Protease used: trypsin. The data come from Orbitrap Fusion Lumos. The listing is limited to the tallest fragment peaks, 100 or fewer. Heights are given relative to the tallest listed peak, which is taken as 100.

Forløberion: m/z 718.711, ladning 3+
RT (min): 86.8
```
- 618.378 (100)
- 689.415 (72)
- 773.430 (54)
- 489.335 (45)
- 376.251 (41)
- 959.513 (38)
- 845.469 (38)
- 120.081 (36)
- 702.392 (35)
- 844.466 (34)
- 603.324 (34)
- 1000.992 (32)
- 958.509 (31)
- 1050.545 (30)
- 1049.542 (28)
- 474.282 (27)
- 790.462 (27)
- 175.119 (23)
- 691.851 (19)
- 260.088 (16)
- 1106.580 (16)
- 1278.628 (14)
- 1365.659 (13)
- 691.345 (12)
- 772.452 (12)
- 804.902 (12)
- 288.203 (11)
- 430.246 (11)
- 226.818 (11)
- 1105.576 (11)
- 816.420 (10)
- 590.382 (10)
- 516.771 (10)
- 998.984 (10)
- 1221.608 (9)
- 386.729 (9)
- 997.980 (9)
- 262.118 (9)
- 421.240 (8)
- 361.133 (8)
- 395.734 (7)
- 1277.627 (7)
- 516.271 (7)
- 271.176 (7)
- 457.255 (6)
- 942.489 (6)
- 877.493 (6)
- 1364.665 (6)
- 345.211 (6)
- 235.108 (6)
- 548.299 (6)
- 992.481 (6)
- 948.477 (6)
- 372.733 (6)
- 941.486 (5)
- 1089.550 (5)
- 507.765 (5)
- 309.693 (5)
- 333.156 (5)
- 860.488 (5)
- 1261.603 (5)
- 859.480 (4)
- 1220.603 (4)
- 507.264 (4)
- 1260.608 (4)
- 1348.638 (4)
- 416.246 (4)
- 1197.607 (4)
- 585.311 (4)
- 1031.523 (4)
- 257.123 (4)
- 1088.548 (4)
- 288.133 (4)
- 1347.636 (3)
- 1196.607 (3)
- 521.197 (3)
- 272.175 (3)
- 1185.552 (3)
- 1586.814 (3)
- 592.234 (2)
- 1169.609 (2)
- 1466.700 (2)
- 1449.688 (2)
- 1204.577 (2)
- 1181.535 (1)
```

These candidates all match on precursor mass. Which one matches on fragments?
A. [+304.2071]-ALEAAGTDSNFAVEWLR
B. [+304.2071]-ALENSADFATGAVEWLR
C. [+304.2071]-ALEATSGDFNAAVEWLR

Best fit: C
Compare the matched b and y ions: 10 for A, 9 for B and 20 for C.

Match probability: 0.99
What each peak is: 175.119 (y1), 288.203 (y2), 474.282 (y3), 603.324 (y4), 702.392 (y5), 773.430 (y6), 844.466 (y7), 958.509 (y8), 1105.576 (y9), 1220.603 (y10), 1277.627 (y11), 1364.665 (y12), 376.251 (b1), 489.335 (b2), 618.378 (b3), 689.415 (b4), 790.462 (b5), 877.493 (b6), 1049.542 (b8), 1196.607 (b9), 271.176 (y2-NH3), 457.255 (y3-NH3), 585.311 (y4-H2O), 941.486 (y8-NH3), 1088.548 (y9-NH3), 1260.608 (y11-NH3), 1347.636 (y12-NH3), 772.452 (b5-H2O), 859.480 (b6-H2O), 1031.523 (b8-H2O), 590.382 (a3), 257.123 (int(NAA)), 260.088 (int(SGD)), 262.118 (int(FN)), 333.156 (int(FNA)), 361.133 (int(TSGD)), 120.081 (immonium F), 860.488 (b6-H2O isotope), 942.489 (y8-NH3 isotope), 1050.545 (b8 isotope), 1197.607 (b9 isotope), 1261.603 (y11-NH3 isotope), 1348.638 (y12-NH3 isotope)